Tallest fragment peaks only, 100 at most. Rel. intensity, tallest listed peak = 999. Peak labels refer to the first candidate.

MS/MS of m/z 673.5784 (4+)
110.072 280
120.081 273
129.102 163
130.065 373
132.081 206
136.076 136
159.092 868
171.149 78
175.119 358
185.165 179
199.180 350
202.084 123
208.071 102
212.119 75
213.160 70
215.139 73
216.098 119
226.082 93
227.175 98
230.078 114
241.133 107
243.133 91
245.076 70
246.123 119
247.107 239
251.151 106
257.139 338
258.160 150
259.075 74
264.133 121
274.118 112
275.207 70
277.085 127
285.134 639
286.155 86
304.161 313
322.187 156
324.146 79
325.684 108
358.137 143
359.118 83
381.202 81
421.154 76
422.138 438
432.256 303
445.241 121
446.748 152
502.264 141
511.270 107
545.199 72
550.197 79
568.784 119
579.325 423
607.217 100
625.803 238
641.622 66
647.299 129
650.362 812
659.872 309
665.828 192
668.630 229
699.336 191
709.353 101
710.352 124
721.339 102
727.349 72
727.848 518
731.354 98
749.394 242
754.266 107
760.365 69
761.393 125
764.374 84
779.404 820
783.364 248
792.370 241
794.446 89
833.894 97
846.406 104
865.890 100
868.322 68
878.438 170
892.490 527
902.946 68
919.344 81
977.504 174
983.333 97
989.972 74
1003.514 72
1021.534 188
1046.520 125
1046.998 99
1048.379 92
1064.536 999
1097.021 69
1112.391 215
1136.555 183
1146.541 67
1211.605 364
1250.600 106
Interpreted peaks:
mz,ion
175.119,y_1 +R
304.161,y_2 +E
432.256,y_3 +K
579.325,y_4 +F
650.362,y_5 +A
325.684,y_5++
779.404,y_6 +E
892.490,y_7 +L
446.748,y_7++
1021.534,y_8 +E
511.270,y_8++
1136.555,y_9 +D
568.784,y_9++
1250.600,y_10 +N
625.803,y_10++
699.336,y_11++ +F
727.848,y_12++ +G
792.370,y_13++ +E
721.339,y_17+++
783.364,y_19+++ +AD
286.155,y_2-H2O
761.393,y_6-H2O
381.202,y_6-H2O++
1003.514,y_8-H2O
502.264,y_8-H2O++
359.118,int. NDE
120.081,Imm-F
136.076,Imm-Y
First choice: IKTADRQYMEGFNDELEAFKER isolated at M+1 - 80%; else IKTADRQ[Deamidated]YMEGFNDELEAFKER - 10%
Deamidation and a 13C precursor both add about 1 Da.
Measured neutral mass: 2690.284 Da (M+1 peak)

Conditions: The material is from Homo sapiens. Proteins were proteolysed with trypsin. Spectra were acquired by HCD fragmentation.